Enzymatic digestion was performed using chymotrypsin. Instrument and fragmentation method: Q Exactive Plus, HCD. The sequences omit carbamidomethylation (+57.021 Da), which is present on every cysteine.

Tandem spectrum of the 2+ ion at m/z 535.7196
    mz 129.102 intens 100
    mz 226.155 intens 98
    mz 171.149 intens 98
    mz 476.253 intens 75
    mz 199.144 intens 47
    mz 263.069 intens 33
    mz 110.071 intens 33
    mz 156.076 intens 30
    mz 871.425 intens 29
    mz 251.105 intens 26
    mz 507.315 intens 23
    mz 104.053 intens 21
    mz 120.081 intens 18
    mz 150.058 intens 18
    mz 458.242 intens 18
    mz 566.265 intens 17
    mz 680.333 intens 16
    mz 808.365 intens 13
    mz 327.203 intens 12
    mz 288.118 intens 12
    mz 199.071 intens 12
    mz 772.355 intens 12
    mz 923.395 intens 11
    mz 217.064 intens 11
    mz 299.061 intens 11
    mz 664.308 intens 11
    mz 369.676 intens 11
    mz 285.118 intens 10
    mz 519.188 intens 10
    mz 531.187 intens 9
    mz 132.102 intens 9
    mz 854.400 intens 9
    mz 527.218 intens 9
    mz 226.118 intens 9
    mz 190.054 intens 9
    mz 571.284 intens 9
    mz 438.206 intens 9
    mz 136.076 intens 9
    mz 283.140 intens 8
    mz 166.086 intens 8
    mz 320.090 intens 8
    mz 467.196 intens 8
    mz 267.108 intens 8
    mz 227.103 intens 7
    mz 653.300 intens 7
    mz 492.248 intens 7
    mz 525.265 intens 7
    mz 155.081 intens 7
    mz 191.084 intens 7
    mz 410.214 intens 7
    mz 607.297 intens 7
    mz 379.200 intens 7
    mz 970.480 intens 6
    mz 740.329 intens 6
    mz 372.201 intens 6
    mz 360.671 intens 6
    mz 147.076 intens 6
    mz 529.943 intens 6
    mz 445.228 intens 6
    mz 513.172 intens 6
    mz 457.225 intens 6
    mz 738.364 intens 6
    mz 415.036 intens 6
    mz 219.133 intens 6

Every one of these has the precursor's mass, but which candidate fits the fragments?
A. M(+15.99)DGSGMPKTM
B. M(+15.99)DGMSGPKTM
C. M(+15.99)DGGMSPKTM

A

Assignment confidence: 99%
Peaks accounted for:
104.053,immonium M
150.058,y1
199.071,b2-64
251.105,y2
263.069,b2
320.090,b3
327.203,int(PKT)
379.200,y3
458.242,y4-18
476.253,y4
531.187,b6-64
607.297,y5
664.308,y6
808.365,y8
923.395,y9